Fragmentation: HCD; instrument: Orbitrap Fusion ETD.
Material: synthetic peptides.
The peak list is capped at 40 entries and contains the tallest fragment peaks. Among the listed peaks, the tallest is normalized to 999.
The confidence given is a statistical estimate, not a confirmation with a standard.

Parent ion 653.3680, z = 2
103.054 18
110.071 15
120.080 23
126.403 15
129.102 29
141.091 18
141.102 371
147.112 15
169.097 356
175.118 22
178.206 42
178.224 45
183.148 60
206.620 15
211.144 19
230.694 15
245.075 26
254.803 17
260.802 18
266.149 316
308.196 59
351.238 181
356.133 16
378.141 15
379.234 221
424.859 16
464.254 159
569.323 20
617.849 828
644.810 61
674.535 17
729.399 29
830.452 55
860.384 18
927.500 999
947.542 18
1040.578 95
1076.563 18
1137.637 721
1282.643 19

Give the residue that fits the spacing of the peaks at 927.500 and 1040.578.
Gap of 113.078 observed, consistent with residue mass 113.084 for leucine or isoleucine (L/I).

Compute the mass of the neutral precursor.
1304.721 Da, found by subtracting 1.00728 from the m/z and multiplying the difference by 2.

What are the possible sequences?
{"APPLPTGQLAAGGR": 0.99}

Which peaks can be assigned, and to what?
927.500 (y10), 617.849 (y13²⁺), 1137.637 (y12), 141.102 (a2), 169.097 (b2), 266.149 (b3), 379.234 (b4), 351.238 (a4), 464.254 (y10²⁺), 1040.578 (y11), 183.148 (PL-CO internal), 308.196 (PPL internal), 830.452 (y9), 729.399 (y8), 175.118 (y1), 569.323 (y12²⁺), 211.144 (PL internal)

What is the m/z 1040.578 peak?
You are looking at y11 at m/z 1040.578, which corresponds to the last 11 residues (LPTGQLAAGGR), charge 1+.

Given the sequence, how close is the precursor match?
m/z (calc) = 653.3673; error = +1.0 ppm.

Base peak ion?
Identity of m/z 927.500: y10 - the last 10 residues (PTGQLAAGGR), charge 1+.

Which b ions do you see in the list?
b2, b3 and b4.